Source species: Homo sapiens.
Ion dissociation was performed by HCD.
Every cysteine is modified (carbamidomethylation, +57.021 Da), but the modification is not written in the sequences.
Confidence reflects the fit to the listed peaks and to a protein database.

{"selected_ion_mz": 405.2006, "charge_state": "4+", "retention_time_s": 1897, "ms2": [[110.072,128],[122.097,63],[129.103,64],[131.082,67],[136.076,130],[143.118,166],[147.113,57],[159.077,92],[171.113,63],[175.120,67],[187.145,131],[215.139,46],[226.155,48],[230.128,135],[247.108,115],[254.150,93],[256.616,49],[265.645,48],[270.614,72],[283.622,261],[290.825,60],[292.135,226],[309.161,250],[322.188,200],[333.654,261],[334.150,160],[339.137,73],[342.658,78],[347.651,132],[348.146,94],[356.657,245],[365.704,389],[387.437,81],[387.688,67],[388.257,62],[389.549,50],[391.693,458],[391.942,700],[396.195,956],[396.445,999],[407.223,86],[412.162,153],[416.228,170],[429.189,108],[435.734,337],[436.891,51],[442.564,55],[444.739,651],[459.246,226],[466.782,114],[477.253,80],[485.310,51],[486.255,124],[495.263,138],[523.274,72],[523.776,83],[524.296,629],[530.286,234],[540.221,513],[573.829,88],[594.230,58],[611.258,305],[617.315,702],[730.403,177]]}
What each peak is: 175.120 = y1 | 322.188 = y2 | 459.246 = y3 | 230.128 = y3²⁺ | 530.286 = y4 | 265.645 = y4²⁺ | 617.315 = y5 | 309.161 = y5²⁺ | 730.403 = y6 | 365.704 = y6²⁺ | 416.228 = y7²⁺ | 444.739 = y8²⁺ | 495.263 = y9²⁺ | 442.564 = y12³⁺ | 407.223 = y7-H2O²⁺ | 435.734 = y8-H2O²⁺ | 486.255 = y9-H2O²⁺ | 412.162 = b3-H2O | 540.221 = b4-H2O | 270.614 = b4-H2O²⁺ | 611.258 = b5-H2O | 356.657 = b6-H2O²⁺ | 131.082 = internal TG-CO | 159.077 = internal TG | 187.145 = internal TL-CO | 215.139 = internal TL | 429.189 = internal YHQ | 110.072 = imm H | 136.076 = imm Y
Call: EYHQATGTLSAHFR (near certain)
Calculated monoisotopic mass: 1616.7696 Da; Explained intensity: 47%; Bonds covered: 10 of 13; Neutral mass: 1616.773 Da